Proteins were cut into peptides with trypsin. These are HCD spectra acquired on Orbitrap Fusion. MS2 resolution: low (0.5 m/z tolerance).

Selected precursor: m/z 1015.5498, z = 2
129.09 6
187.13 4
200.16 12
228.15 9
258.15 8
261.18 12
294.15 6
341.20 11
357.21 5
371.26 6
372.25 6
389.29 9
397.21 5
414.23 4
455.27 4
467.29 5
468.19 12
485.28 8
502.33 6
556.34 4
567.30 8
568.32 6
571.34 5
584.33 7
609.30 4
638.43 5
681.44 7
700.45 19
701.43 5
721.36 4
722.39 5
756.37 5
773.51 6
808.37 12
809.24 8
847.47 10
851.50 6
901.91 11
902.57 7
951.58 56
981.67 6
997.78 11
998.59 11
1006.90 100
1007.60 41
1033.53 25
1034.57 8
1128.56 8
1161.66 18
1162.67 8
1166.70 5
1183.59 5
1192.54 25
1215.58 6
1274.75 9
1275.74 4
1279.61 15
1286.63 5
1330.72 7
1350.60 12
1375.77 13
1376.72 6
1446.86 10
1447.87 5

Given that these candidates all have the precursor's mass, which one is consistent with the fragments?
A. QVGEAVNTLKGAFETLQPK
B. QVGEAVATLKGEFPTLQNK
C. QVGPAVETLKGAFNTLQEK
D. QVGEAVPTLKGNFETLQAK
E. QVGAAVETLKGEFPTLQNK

B, namely QVGEAVATLKGEFPTLQNK.

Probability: 99%
What each peak is: parent-18^2 = 1006.90 | y18^2 = 951.58 | y9 = 1033.53 | y6 = 700.45 | y10 = 1161.66 | y12 = 1375.77 | b5-17 = 468.19 | y2 = 261.18 | a2 = 200.16 | b10 = 997.78 | y17^2 = 901.91 | y7 = 847.47 | y13 = 1446.86 | y3 = 389.29 | b2 = 228.15 | y11 = 1274.75 | b6-17 = 567.30 | y9 M+1 = 1034.57 | y10 M+1 = 1162.67 | b6 = 584.33 | b13 = 1330.72 | y4 = 502.33 | y1-18 = 129.09 | y3-17 = 372.25 | y14^2 = 773.51 | y12 M+1 = 1376.72 | b9-18 = 851.50 | y3-18 = 371.26 | y6 M+1 = 701.43 | b5-18 = 467.29 | y13 M+1 = 1447.87 | b4-17 = 397.21 | b7-17 = 638.43 | b12 = 1183.59 | b8 = 756.37 | b12-17 = 1166.70 | b4 = 414.23 | a6 = 556.34 | y11 M+1 = 1275.74